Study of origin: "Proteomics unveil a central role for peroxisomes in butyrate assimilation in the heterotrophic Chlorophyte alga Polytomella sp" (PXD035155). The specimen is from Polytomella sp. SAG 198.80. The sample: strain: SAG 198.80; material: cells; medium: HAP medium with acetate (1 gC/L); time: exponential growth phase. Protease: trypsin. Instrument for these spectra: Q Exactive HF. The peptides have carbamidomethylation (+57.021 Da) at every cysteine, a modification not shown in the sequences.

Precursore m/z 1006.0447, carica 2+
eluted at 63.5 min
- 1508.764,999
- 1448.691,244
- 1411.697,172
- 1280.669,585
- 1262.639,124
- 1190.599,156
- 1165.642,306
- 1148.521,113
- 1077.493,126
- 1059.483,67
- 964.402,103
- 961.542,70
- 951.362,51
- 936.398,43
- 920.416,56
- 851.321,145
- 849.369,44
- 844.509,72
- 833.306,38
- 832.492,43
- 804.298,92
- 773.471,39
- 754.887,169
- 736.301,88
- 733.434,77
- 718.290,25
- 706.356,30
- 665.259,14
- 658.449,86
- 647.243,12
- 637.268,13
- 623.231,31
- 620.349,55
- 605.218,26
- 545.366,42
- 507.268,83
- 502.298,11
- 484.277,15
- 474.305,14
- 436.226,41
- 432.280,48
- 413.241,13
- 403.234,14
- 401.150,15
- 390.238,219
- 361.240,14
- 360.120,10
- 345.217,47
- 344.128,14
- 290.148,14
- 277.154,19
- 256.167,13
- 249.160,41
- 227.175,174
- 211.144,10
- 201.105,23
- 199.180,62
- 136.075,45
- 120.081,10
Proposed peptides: {"LIYLPMN[Deamidated]GTYADLLALTK": "near certain, 99%"}
PTMs: deamidation on N7
Molecular formula: C94H151N19O27S
Monoisotopic mass: 2010.0748 Da
Error: +0.0 ppm
Share of listed intensity explained: 64%
Source protein: PB1 domain-containing protein (PPAR00522_LOCUS13407, A0A7S0V5M7)
Residues: 201-218
Order not fixed by the main ion series: G8-Y10, L16-K18
Fragment annotation:
136.075: imm(Y)
199.180: a2
211.144: LP internal
227.175: b2
249.160: IY-CO internal
277.154: IY internal
344.128: PMN[Deamidated] internal
361.240: y3
390.238: b3
401.150: PMN[Deamidated]G internal
413.241: ADLL internal
432.280: y4
545.366: y5
658.449: y6
665.259: PMN[Deamidated]GTY internal
706.356: y13 2+
754.887: y14 2+
773.471: y7
844.509: y8
1165.642: y11
1280.669: y12
1411.697: y13
1448.691: b13-H2O
1508.764: y14